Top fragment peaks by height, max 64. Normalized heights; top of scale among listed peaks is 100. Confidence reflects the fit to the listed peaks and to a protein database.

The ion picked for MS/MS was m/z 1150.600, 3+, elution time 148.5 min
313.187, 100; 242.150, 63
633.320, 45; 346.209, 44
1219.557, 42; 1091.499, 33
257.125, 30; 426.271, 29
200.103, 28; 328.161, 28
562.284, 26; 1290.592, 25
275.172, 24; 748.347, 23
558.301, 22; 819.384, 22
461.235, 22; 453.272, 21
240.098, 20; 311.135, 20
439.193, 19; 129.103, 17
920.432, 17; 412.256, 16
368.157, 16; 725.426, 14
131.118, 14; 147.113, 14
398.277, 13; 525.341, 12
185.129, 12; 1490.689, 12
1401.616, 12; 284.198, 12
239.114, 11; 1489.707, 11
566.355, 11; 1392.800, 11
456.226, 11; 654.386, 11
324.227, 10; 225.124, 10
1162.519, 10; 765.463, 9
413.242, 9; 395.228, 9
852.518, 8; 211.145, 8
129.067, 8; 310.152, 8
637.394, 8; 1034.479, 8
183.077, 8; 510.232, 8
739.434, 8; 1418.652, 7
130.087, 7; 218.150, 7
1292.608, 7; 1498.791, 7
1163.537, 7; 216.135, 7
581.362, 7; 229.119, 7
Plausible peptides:
  LQALVEASKPLLEIAQQQAQAGAGNTADATDAGAK [99%]
Theoretical neutral mass: 3448.7798 Da
Taxon: Proteus mirabilis
Neutral mass: 3448.778 Da
Order taken from the database: L1-Q2, S8-E13, I14-A19, G22-A23
Assignments: int AG (129.067), y1-H2O (129.103), y1-NH3 (130.087), y1 (147.113), int AL (185.129), int QA (200.103), int PL (211.145), int SK (216.135), y2 (218.150), b2-NH3 (225.124), int VE (229.119), b2 (242.150), int QQ (257.125), y3 (275.172), int ALV (284.198), b3 (313.187), int PLL (324.227), int AQQ (328.161), y4 (346.209), a4 (398.277), int QALV (412.256), int ALVE (413.242), b4 (426.271), int PLLE (453.272), y5 (461.235), b5 (525.341), y6 (562.284), int PLLEI (566.355), y7 (633.320), int PLLEIA (637.394), b6 (654.386), b7 (725.426), y8 (748.347), y9 (819.384), y10 (920.432), y11 (1034.479), y12 (1091.499), y14 (1219.557), y15 (1290.592), b13 (1392.800), y16-NH3 (1401.616), y16 (1418.652)

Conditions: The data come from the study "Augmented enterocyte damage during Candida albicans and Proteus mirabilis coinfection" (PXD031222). Species in the dataset: Candida albicans and Proteus mirabilis HI4320. The peptides result from digestion with trypsin. Acquisition was done on Q Exactive HF.